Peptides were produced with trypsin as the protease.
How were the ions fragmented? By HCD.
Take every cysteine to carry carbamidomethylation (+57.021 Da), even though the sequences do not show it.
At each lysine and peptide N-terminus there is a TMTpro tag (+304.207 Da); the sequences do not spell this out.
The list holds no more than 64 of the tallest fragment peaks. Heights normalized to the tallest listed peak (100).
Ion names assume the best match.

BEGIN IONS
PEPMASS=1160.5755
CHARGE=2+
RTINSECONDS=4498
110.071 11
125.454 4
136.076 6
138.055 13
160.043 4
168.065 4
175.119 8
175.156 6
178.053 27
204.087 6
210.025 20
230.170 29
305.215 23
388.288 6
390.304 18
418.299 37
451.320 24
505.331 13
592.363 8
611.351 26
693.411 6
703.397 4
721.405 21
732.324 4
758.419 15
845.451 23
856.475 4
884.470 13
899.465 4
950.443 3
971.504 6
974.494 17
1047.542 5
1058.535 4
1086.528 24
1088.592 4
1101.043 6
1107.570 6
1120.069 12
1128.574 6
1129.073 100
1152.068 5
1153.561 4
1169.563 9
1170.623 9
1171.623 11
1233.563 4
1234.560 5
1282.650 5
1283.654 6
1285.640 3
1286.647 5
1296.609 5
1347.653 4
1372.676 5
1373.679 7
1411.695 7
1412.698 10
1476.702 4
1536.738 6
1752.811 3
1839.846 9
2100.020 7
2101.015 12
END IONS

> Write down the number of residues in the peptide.
Peptide length = 14 residues.

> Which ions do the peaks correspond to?
451.320 = y1 +K, 611.351 = y2 +C, 758.419 = y3 +F, 845.451 = y4 +S, 974.494 = y5 +E, 418.299 = b1 +I, 505.331 = b2 +S, 592.363 = b3 +S, 721.405 = b4 +E, 884.470 = b5 +Y, 971.504 = b6 +S, 1086.528 = b7 +D, 1233.563 = b8 +M(ox), 1170.623 = y7-CH4SO, 1285.640 = y8-CH4SO, 1372.676 = y9-CH4SO, 703.397 = b4-H2O, 1169.563 = b8-CH4SO, 1282.650 = b9-CH4SO, 1411.695 = b10-CH4SO, 390.304 = a1, 693.411 = a4, 856.475 = a5, 1058.535 = a7, 1128.574 = prec-CH4SO++, 1152.068 = prec-NH3++, 136.076 = Imm-Y, 305.215 = tag ion, 1171.623 = y7-CH4SO isotope, 1234.560 = b8 isotope, 1283.654 = b9-CH4SO isotope, 1373.679 = y9-CH4SO isotope, 1412.698 = b10-CH4SO isotope

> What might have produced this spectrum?
ISSEYSDM(ox)IESFCK (prob. 99%)

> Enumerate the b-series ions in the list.
b1, b2, b3, b4, b5, b6, b7 and b8.

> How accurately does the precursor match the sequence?
The calculated m/z comes out at 1160.5703, for an error of +4.5 ppm.

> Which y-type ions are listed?
y1, y2, y3, y4 and y5.